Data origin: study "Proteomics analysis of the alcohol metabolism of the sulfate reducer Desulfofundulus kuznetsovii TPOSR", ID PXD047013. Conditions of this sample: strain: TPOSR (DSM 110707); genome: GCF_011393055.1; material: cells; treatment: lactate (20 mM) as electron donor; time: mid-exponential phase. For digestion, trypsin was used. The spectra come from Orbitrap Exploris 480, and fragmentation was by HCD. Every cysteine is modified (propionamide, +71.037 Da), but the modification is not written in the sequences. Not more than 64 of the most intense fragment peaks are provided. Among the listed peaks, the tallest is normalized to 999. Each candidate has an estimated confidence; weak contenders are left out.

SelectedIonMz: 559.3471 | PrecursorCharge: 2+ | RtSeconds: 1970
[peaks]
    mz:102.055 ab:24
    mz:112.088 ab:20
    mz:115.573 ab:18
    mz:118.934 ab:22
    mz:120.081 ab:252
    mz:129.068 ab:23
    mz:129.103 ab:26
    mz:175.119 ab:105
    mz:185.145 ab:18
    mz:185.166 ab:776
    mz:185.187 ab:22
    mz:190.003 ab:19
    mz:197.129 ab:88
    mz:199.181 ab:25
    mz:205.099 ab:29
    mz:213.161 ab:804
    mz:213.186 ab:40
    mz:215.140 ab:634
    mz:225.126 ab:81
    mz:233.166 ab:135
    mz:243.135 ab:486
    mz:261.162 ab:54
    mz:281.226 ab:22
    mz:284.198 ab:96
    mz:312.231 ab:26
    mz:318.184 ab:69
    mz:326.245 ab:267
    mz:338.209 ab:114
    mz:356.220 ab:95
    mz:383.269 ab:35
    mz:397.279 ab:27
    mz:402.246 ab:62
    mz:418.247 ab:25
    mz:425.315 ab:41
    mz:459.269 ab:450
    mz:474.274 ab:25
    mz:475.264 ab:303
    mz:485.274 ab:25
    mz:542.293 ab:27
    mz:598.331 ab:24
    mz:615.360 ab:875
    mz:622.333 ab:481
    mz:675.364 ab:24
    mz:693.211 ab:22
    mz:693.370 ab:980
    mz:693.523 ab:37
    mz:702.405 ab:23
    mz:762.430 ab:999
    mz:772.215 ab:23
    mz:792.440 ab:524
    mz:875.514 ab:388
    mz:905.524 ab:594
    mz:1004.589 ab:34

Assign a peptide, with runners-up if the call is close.
LVLVAFGTAAR
Confidence: high
Alternative assignments: none close

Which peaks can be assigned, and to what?
112.09,imm(R-NH3)
120.08,imm(F)
175.12,y1
185.17,a2
205.10,internal-FG
213.16,b2
284.20,internal-LVA
312.23,internal-VLV
318.18,internal-VAF
326.25,b3
383.27,internal-VLVA
418.25,y4
425.32,b4
475.26,y5
622.33,y6
675.36,y7-H2O
693.37,y7
792.44,y8
905.52,y9
1004.59,y10
Probable second peptide in the scan: EIIFGVGGGIR [z=2] - b2 243.14, b3 356.22, y4 402.25, y5 459.27, y7 615.36, y8 762.43, y9 875.51